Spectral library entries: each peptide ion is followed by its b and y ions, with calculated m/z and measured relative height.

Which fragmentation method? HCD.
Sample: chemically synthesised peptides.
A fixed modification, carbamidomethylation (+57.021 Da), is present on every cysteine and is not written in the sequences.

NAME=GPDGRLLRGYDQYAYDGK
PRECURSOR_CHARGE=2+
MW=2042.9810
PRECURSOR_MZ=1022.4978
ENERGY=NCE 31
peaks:
147.113; 1 "y1" | 204.134; 4 "y2" | 319.161; 3 "y3" |
482.225; 4 "y4" | 483.231; 2 "b5" | 553.262; 3 "y5" |
600.810; 18 "b11²⁺" | 664.839; 2 "b12²⁺" | 709.399; 1 "b7" |
716.325; 2 "y6" | 746.371; 2 "b13²⁺" | 781.889; 3 "b14²⁺" |
844.384; 16 "y7" | 863.421; 4 "b15²⁺" | 865.500; 2 "b8" |
887.947; 44 "y15²⁺" | 920.934; 100 "b16²⁺" | 945.461; 5 "y16²⁺" |
949.445; 6 "b17²⁺" | 959.411; 1 "y8" | 993.987; 1 "y17²⁺" |
1179.495; 2 "y10" | 1200.612; 10 "b11" | 1561.765; 1 "y13"
END

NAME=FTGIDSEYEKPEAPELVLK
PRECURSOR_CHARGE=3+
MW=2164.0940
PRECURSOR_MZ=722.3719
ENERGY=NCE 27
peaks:
147.113; 4 "y1" | 249.123; 34 "b2" | 260.197; 8 "y2" |
306.145; 7 "b3" | 349.726; 2 "y6²⁺" | 359.265; 2 "y3" |
419.229; 4 "b4" | 472.349; 2 "y4" | 498.292; 8 "y9²⁺" |
534.256; 3 "b5" | 562.340; 4 "y10²⁺" | 626.861; 2 "y11²⁺" |
698.445; 6 "y6" | 708.393; 8 "y12²⁺" | 750.330; 1 "b7" |
769.482; 2 "y7" | 772.914; 5 "y13²⁺" | 816.430; 16 "y14²⁺" |
847.383; 1 "b15²⁺" | 873.943; 52 "y15²⁺" | 898.524; 1 "y8" |
930.485; 10 "y16²⁺" | 958.996; 100 "y17²⁺" | 995.577; 23 "y9" |
1009.520; 24 "y18²⁺" | 1042.436; 1 "b9" | 1123.672; 3 "y10" |
1170.531; 1 "b10" | 1252.715; 2 "y11" | 1415.778; 1 "y12"
END

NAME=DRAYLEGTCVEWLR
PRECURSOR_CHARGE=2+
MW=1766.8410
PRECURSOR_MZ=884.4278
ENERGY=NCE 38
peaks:
175.119; 100 "y1" | 272.135; 22 "b2" | 288.203; 15 "y2" |
343.172; 9 "b3" | 474.282; 41 "y3" | 506.236; 10 "b4" |
603.325; 9 "y4" | 619.320; 9 "b5" | 748.362; 26 "b6" |
805.384; 11 "b7" | 826.914; 77 "y13²⁺" | 862.424; 20 "y6" |
963.472; 9 "y7" | 1020.493; 50 "y8" | 1066.462; 21 "b9" |
1149.536; 48 "y9" | 1165.531; 12 "b10" | 1262.620; 34 "y10" |
1294.573; 37 "b11" | 1425.683; 19 "y11" | 1496.720; 15 "y12"
END

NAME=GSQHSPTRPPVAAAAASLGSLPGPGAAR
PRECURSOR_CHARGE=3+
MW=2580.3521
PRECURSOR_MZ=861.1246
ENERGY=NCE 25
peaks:
175.119; 4 "y1" | 410.178; 5 "b4" | 471.267; 2 "y5" |
497.210; 10 "b5" | 528.289; 5 "y6" | 572.797; 2 "b11²⁺" |
608.315; 6 "b12²⁺" | 625.342; 100 "y7" | 643.834; 7 "b13²⁺" |
679.352; 16 "b14²⁺" | 714.871; 33 "b15²⁺" | 738.426; 7 "y8" |
750.389; 47 "b16²⁺" | 793.905; 35 "b17²⁺" | 825.458; 18 "y9" |
850.447; 27 "b18²⁺" | 865.981; 3 "y20²⁺" | 878.958; 31 "b19²⁺" |
882.479; 61 "y10" | 922.474; 15 "b20²⁺" | 979.016; 52 "b21²⁺" |
995.563; 14 "y11" | 1027.542; 4 "b22²⁺" | 1043.082; 18 "y23²⁺" |
1056.053; 3 "b23²⁺" | 1082.595; 19 "y12" | 1086.598; 13 "y24²⁺" |
1104.580; 5 "b24²⁺" | 1153.632; 9 "y13" | 1155.127; 3 "y25²⁺" |
1224.670; 4 "y14" | 1295.707; 2 "y15" | 1357.697; 3 "b14" |
1499.771; 2 "b16"
END

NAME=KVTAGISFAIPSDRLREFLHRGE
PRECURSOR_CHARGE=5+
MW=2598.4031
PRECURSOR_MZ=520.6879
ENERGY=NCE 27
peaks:
148.060; 17 "y1" | 228.171; 1 "b2" | 329.200; 4 "b7²⁺" |
400.255; 1 "b4" | 438.246; 3 "y10³⁺" | 438.253; 3 "b9²⁺" |
457.277; 31 "b5" | 537.950; 30 "y13³⁺" | 570.361; 24 "b6" |
575.645; 18 "y14³⁺" | 599.324; 100 "y15³⁺" | 644.351; 2 "b13²⁺" |
648.346; 55 "y16³⁺" | 656.865; 2 "y10²⁺" | 657.393; 8 "b7" |
677.357; 78 "y17³⁺" | 734.059; 2 "y19³⁺" | 757.738; 1 "y20³⁺" |
758.394; 1 "y6" | 791.421; 1 "y21³⁺" | 804.461; 1 "b8" |
806.421; 2 "y13²⁺" | 875.499; 1 "b9"
END

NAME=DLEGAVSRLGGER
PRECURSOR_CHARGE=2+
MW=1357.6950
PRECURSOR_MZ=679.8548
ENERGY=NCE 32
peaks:
175.119; 19 "y1" | 229.118; 11 "b2" | 304.162; 1 "y2" |
358.161; 4 "b3" | 361.183; 1 "y3" | 387.714; 1 "y7²⁺" |
415.182; 4 "b4" | 418.204; 6 "y4" | 437.249; 1 "y8²⁺" |
486.219; 6 "b5" | 501.278; 45 "y10²⁺" | 531.289; 8 "y5" |
565.799; 5 "y11²⁺" | 585.288; 1 "b6" | 622.341; 100 "y12²⁺" |
774.422; 1 "y7" | 828.421; 3 "b8" | 941.505; 3 "b9" |
998.527; 1 "b10" | 1055.548; 1 "b11" | 1184.591; 15 "b12"
END

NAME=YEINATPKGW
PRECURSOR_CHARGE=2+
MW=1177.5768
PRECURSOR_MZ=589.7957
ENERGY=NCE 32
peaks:
205.097; 14 "y1" | 262.119; 5 "y2" | 293.113; 85 "b2" |
390.214; 14 "y3" | 406.197; 5 "b3" | 443.743; 1 "y8²⁺" |
487.266; 100 "y4" | 520.240; 2 "b4" | 588.314; 26 "y5" |
591.277; 2 "b5" | 659.351; 15 "y6" | 773.394; 36 "y7" |
886.478; 28 "y8" | 1015.521; 5 "y9"
END

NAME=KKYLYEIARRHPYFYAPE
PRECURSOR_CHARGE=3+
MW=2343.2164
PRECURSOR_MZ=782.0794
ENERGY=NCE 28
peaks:
129.102; 40 "b2²⁺" | 148.060; 8 "y1" | 245.113; 79 "y2" |
257.197; 8 "b2" | 316.150; 4 "y3" | 420.261; 3 "b3" |
533.345; 3 "b4" | 760.394; 6 "y12²⁺" | 824.915; 4 "y13²⁺" |
906.447; 13 "y14²⁺" | 933.512; 5 "b14²⁺" | 962.989; 19 "y15²⁺" |
1015.044; 16 "b15²⁺" | 1044.521; 100 "y16²⁺" | 1050.562; 66 "b16²⁺" |
1108.568; 52 "y17²⁺"
END

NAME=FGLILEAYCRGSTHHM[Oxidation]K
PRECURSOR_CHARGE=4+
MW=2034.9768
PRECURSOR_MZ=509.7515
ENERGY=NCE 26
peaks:
147.113; 1 "y1" | 205.097; 34 "b2" | 216.107; 1 "y3²⁺" |
284.637; 1 "y4²⁺" | 294.148; 5 "y2" | 318.181; 33 "b3" |
431.265; 7 "b4" | 431.526; 4 "y10³⁺" | 455.205; 6 "y11³⁺" |
485.238; 2 "y8²⁺" | 498.219; 14 "y12³⁺" | 535.914; 70 "y13³⁺" |
565.253; 5 "y9²⁺" | 568.266; 1 "y4" | 573.608; 41 "y14³⁺" |
611.303; 13 "y15³⁺" | 630.310; 26 "y16³⁺" | 630.631; 26 "b16³⁺" |
646.785; 21 "y10²⁺" | 682.303; 66 "y11²⁺" | 746.825; 100 "y12²⁺" |
803.367; 92 "y13²⁺" | 859.909; 18 "y14²⁺"
END

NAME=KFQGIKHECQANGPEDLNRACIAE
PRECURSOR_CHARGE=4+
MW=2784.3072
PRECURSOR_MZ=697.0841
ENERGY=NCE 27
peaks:
148.060; 96 "y1" | 219.098; 62 "y2" | 500.246; 9 "b13³⁺" |
613.953; 12 "b16³⁺" | 628.814; 12 "b10²⁺" | 664.332; 17 "b11²⁺" |
721.354; 25 "b12²⁺" | 741.696; 13 "b19³⁺" | 749.865; 38 "b13²⁺" |
765.375; 21 "b20³⁺" | 818.718; 100 "b21³⁺" | 856.413; 60 "b22³⁺" |
880.092; 44 "b23³⁺" | 886.411; 16 "y23³⁺" | 920.426; 12 "b16²⁺"
END

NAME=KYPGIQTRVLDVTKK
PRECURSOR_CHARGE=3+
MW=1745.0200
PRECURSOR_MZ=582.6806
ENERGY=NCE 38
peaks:
147.113; 50 "y1" | 195.113; 2 "b3²⁺" | 275.208; 48 "y2" |
292.166; 27 "b2" | 376.255; 26 "y3" | 389.218; 1 "b3" |
475.324; 30 "y4" | 530.330; 2 "y9²⁺" | 590.351; 6 "y5" |
594.359; 5 "y10²⁺" | 636.359; 6 "b11²⁺" | 650.901; 6 "y11²⁺" |
679.412; 21 "y12²⁺" | 703.435; 2 "y6" | 727.938; 100 "y13²⁺" |
736.417; 2 "b13²⁺" | 800.464; 1 "b14²⁺" | 802.503; 2 "y7" |
809.470; 13 "y14²⁺" | 1059.652; 4 "y9" | 1187.711; 3 "y10" |
1271.711; 1 "b11" | 1357.816; 2 "y12"
END

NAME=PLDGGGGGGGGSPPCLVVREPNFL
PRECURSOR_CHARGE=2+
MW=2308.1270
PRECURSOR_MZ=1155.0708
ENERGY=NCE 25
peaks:
326.171; 14 "b3" | 490.266; 51 "y4" | 497.235; 6 "b6" |
611.278; 5 "b8" | 619.309; 5 "y5" | 668.300; 4 "b9" |
720.887; 6 "y12²⁺" | 725.321; 4 "b10" | 775.410; 65 "y6" |
782.343; 12 "b11" | 869.375; 86 "b12" | 874.478; 44 "y7" |
910.441; 33 "b20²⁺" | 973.547; 23 "y8" | 992.489; 41 "y21²⁺" |
1015.989; 45 "b22²⁺" | 1050.002; 5 "y22²⁺" | 1086.631; 15 "y9" |
1089.523; 69 "b23²⁺" | 1336.595; 11 "b16" | 1343.714; 14 "y11" |
1435.663; 21 "b17" | 1440.767; 100 "y12" | 1527.799; 5 "y13" |
1534.732; 15 "b18" | 1690.833; 6 "b19"
END

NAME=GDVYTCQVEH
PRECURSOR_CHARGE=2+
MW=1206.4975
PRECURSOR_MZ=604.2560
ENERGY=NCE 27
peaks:
156.077; 17 "y1" | 173.056; 6 "b2" | 272.124; 43 "b3" |
285.119; 11 "y2" | 336.642; 2 "y5²⁺" | 384.188; 12 "y3" |
387.166; 5 "y6²⁺" | 435.187; 4 "b4" | 468.698; 21 "y7²⁺" |
512.246; 8 "y4" | 518.232; 8 "y8²⁺" | 536.235; 5 "b5" |
672.277; 44 "y5" | 696.266; 1 "b6" | 773.325; 100 "y6" |
824.324; 1 "b7" | 923.393; 1 "b8" | 936.388; 73 "y7" |
1035.456; 5 "y8"
END